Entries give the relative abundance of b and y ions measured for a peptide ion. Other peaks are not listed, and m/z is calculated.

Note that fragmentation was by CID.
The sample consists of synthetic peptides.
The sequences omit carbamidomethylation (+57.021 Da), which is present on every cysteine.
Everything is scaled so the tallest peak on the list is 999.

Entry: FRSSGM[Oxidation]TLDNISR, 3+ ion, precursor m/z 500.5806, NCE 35
175.119	30	y1
245.143	20	y4 2+
262.151	130	y2
302.656	20	y5 2+
304.177	20	b2
341.652	80	b6 2+
359.198	50	y6 2+
375.235	80	y3
392.176	70	b7 2+
409.722	50	y7 2+
448.718	360	b8 2+
478.241	70	b4
483.240	140	y8 2+
489.278	999	y4
506.232	30	b9 2+
535.262	20	b5
555.266	20	y10 2+
563.253	50	b10 2+
598.782	10	y11 2+
604.305	849	y5
619.795	150	b11 2+
663.311	50	b12 2+
676.833	10	y12 2+
682.298	60	b6
717.389	70	y6
783.345	60	b7
818.437	50	y7
896.429	10	b8

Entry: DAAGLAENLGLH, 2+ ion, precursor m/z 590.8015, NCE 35
187.071	40	b2
258.108	60	b3
269.161	30	y2
315.130	120	b4
326.182	220	y3
428.214	450	b5
433.740	10	y8 2+
439.266	70	y4
462.251	30	y9 2+
497.769	380	y10 2+
499.251	220	b6
533.288	10	y11 2+
553.309	180	y5
628.294	90	b7
682.352	440	y6
742.337	40	b8
753.389	999	y7
855.421	150	b9
866.473	120	y8
912.442	30	b10
923.495	260	y9
994.532	30	y10
1025.526	30	b11

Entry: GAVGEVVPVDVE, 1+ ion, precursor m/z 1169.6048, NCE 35
461.224	10	y4
513.267	120	b6
558.277	959	y5
612.335	609	b7
657.345	160	y6
709.388	100	b8
808.456	280	b9
923.483	420	b10
942.478	120	y9
1022.552	999	b11

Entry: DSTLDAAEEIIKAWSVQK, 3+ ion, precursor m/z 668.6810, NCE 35
275.171	60	y2
324.179	10	y5 2+
359.698	20	y6 2+
374.240	250	y3
417.198	40	b4
423.745	30	y7 2+
461.272	799	y4
480.287	20	y8 2+
532.225	80	b5
536.829	70	y9 2+
601.351	90	y10 2+
603.262	120	b6
643.827	669	b12 2+
647.351	999	y5
674.299	10	b7
679.346	140	b13 2+
701.390	110	y12 2+
718.388	619	y6
736.909	70	y13 2+
772.386	420	b14 2+
794.422	50	y14 2+
803.342	70	b8
815.902	270	b15 2+
846.483	40	y7
850.965	50	y15 2+
865.436	270	b16 2+
901.488	50	y16 2+
929.465	410	b17 2+
932.384	30	b9
945.004	90	y17 2+
959.567	20	y8
1045.468	30	b10
1072.651	10	y9
1158.552	30	b11
1286.647	20	b12
1357.685	30	b13

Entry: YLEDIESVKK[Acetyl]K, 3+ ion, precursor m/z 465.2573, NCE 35
277.155	90	b2
316.211	10	y5 2+
437.274	50	y7 2+
494.787	70	y8 2+
559.309	999	y9 2+
615.851	100	y10 2+

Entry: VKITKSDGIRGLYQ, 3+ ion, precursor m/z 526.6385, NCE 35
228.171	50	b2
310.140	40	y2
341.255	20	b3
386.732	40	b7 2+
471.785	10	b9 2+
549.835	10	b10 2+
568.807	20	y10 2+
570.397	10	b5
619.330	70	y11 2+
634.888	90	b12 2+
636.346	20	y5
675.872	999	y12 2+
716.420	749	b13 2+
739.920	50	y13 2+
806.452	30	y7
1008.511	10	y9

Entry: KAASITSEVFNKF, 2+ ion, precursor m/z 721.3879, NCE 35
271.176	40	b3
294.181	130	y2
330.190	10	b7 2+
358.208	30	b4
392.205	20	y6 2+
394.711	20	b8 2+
408.224	150	y3
435.721	30	y7 2+
444.245	30	b9 2+
471.293	280	b5
486.245	30	y8 2+
555.293	290	y4
572.340	330	b6
574.801	190	b11 2+
586.303	40	y10 2+
621.822	140	y11 2+
638.848	579	b12 2+
654.361	230	y5
657.340	100	y12 2+
659.372	160	b7
783.404	100	y6
788.415	330	b8
870.436	250	y7
887.483	999	b9
971.483	529	y8
1034.552	709	b10
1084.567	110	y9
1148.595	769	b11
1171.599	170	y10
1242.636	220	y11
1276.690	40	b12
1313.674	290	y12